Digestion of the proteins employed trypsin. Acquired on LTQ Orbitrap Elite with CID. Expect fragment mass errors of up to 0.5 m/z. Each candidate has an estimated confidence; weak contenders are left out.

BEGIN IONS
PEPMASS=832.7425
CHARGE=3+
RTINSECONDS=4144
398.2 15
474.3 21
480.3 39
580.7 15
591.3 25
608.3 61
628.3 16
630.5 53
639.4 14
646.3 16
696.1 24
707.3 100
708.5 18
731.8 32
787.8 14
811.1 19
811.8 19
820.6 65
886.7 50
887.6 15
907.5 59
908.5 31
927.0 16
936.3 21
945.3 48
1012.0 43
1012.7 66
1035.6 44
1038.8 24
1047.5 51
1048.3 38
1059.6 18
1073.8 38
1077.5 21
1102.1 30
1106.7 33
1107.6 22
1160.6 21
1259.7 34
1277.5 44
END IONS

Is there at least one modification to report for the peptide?
Yes. Mods: oxidation on M24.

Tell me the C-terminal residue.
Lysine [K].

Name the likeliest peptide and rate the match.
TSDVAGDGTTTATVLAQSIVQEGM[Oxidation]K
Estimated probability: 0.99
Next best: none

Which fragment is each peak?
ion	m/z
y6	707.3
y7	820.6
y5	608.3
y8	907.5
b14-H2O(2+)	630.5
y21(2+)	1047.5
b19-H2O(2+)	886.7
b20(2+)	945.3
b14	1277.5
y9	1035.6
y20(2+)	1012.0
y4	480.3
b22(2+)	1073.8
y10	1106.7
b16(2+)	731.8
y8 M+1	908.5
b23(2+)	1102.1
y5-NH3	591.3
y21-H2O(2+)	1038.8
b15(2+)	696.1
y10 M+1	1107.6
b13-H2O	1160.6
b12	1077.5
b20-H2O(2+)	936.3
b5	474.3
y6 M+1	708.5
b7	646.3
b7-H2O	628.3
b14(2+)	639.4

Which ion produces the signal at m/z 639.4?
m/z 639.4 is due to b14(2+), that is, the first 14 residues (TSDVAGDGTTTATV), charge 2+.

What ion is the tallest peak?
Peak at m/z 707.3, assigned y6: the last 6 residues (VQEGMK), charge 1+.

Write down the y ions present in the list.
y4, y5, y6, y7, y8, y9, y10, y20 and y21.